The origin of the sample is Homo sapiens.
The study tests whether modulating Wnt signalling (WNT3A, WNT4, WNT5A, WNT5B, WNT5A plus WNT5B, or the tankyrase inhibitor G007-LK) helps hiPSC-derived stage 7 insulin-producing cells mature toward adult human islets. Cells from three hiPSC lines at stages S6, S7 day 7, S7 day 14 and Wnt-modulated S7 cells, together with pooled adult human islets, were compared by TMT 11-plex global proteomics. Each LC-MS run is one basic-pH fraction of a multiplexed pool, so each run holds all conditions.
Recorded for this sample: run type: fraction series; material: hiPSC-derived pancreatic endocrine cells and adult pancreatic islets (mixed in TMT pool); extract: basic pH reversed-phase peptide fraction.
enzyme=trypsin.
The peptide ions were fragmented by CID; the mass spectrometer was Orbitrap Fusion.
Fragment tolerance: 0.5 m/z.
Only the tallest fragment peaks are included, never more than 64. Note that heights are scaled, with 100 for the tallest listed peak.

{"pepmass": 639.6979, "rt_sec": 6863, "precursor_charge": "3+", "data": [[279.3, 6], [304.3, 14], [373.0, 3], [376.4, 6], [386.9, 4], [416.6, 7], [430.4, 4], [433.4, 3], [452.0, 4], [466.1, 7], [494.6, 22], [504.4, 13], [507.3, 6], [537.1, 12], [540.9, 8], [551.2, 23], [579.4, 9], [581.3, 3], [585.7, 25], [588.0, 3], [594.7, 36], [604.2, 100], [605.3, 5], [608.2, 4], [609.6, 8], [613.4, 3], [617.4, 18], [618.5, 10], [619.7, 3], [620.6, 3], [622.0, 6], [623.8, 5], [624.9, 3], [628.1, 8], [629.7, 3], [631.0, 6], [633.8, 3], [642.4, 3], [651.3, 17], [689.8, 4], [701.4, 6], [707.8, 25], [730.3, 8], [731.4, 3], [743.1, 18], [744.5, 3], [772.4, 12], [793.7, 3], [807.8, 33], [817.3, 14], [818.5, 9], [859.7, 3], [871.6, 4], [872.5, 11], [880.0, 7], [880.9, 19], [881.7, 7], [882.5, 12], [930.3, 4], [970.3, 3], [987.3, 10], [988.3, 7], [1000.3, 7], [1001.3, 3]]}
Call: (tmt)-RIIC(cam)SAGLSLLAEER (prob. 0.99)
Modifications: a TMT 6/10/11-plex tag on the N-terminus and carbamidomethylation on C4
Formula: C79[13C]4H146N23[15N]O25S
Calculated mass: 1916.0716 Da
Explained intensity: 46%
Cleavages seen: 7 of 14
Species: Homo sapiens
Precursor neutral mass: 1916.072 Da
Order not shown by the fragments: R1-C4, S5-L8, E14-R15
Labelled peaks:
304.3 → y2
504.4 → y4
617.4 → y5
730.3 → y6
817.3 → y7
772.4 → b4
551.2 → b8++
594.7 → b9++
651.3 → b10++
707.8 → b11++
743.1 → b12++
807.8 → b13++
494.6 → y9++ or b7++
585.7 → b9-NH3++ or b9-H2O++
987.3 → y9 or b7
731.4 → y6 isotope
818.5 → y7 isotope